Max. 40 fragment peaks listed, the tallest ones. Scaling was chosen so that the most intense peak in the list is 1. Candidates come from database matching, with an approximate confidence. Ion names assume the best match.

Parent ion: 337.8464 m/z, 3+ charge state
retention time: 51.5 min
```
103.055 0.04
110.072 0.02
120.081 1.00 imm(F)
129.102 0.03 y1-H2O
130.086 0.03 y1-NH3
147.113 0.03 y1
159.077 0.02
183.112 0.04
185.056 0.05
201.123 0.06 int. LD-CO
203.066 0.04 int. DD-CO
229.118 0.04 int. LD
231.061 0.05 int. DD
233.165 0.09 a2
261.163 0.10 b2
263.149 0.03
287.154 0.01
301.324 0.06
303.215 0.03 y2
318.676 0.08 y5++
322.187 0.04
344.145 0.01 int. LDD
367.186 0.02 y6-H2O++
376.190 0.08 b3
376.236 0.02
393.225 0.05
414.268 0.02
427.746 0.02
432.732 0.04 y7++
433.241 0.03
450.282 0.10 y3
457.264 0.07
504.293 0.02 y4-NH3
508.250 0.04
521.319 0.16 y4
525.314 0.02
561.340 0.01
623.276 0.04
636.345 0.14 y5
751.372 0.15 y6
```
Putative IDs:
1. FLDDAFRK - 99%
PTMs: none
Molecular formula: C47H70N12O13
Monoisotopic mass: 1010.5185 Da
Backbone bonds with an ion: 7 of 7
Source protein: Cytoplasmic dynein 1 heavy chain 1 (Dync1h1, Q9JHU4)
Taxon: Mus musculus
Precursor neutral mass: 1010.517 Da
Peptide ends: one end was not made by the enzyme
Residues the ladder does not order: none

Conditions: Sample from Mus musculus. Sample conditions: strain: C57BL/10J; extract: SDS lysate, MED FASP LysC and trypsin digest. The enzyme used for digestion was trypsin. Recorded with HCD fragmentation (instrument: Q Exactive HF).